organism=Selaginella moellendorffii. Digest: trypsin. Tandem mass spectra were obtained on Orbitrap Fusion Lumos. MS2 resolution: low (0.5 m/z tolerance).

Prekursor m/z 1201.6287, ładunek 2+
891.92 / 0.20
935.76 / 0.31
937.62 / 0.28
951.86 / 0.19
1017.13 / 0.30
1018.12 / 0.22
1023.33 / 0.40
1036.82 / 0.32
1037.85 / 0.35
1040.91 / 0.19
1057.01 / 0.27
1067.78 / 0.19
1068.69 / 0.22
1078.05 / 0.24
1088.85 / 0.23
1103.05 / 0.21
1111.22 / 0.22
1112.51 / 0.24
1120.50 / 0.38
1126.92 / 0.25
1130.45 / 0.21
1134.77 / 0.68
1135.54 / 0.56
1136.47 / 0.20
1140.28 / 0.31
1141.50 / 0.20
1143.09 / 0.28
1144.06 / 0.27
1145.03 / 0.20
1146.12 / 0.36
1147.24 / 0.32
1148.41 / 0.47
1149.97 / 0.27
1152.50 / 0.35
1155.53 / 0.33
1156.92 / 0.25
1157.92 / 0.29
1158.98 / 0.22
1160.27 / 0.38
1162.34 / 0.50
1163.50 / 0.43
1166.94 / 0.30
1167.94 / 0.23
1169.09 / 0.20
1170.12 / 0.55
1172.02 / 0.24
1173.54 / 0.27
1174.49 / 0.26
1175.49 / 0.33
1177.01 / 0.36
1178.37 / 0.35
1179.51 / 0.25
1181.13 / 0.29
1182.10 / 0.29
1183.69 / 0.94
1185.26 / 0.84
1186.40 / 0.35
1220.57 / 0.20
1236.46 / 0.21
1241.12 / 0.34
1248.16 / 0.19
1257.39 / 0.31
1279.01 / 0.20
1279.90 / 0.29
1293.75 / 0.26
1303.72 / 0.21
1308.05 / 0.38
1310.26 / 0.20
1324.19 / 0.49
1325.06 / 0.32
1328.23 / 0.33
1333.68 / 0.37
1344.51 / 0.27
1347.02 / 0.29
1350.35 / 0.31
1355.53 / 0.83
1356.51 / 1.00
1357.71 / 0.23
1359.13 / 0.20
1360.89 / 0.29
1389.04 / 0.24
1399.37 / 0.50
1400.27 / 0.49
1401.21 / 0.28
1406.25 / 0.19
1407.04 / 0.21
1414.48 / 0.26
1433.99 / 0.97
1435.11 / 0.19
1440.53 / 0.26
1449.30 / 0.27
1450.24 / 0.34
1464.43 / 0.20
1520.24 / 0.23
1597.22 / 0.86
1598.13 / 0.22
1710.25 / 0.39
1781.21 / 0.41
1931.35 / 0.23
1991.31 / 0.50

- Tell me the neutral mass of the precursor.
  First m/z − 1.00728, then × 2: 2401.243 Da.

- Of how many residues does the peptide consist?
  The peptide is 21 residues long.

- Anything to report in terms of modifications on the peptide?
  No, none.

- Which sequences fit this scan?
  LLGQPIALYSFYTFANMPEVK (confidence 99%)

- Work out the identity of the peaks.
  - 935.76: y8
- 1036.82: y9
- 1347.02: y11
- 1433.99: y12
- 1597.22: y13
- 1710.25: y14
- 1781.21: y15
- 1991.31: y17
- 1088.85: y19++
- 1057.01: b10
- 1931.35: b17
- 951.86: b9-H2O
- 1435.11: y12 isotope

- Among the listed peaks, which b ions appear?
  b10 and b17.

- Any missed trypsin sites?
  Count: 0.

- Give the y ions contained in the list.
  y8, y9, y11, y12, y13, y14, y15, y17 and y19.

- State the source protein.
  2-C-methyl-D-erythritol 4-phosphate cytidylyltransferase, chloroplastic (SELMODRAFT_117940, D8SJ99), residues 31 to 51 (other genes whose proteins hold it: 1).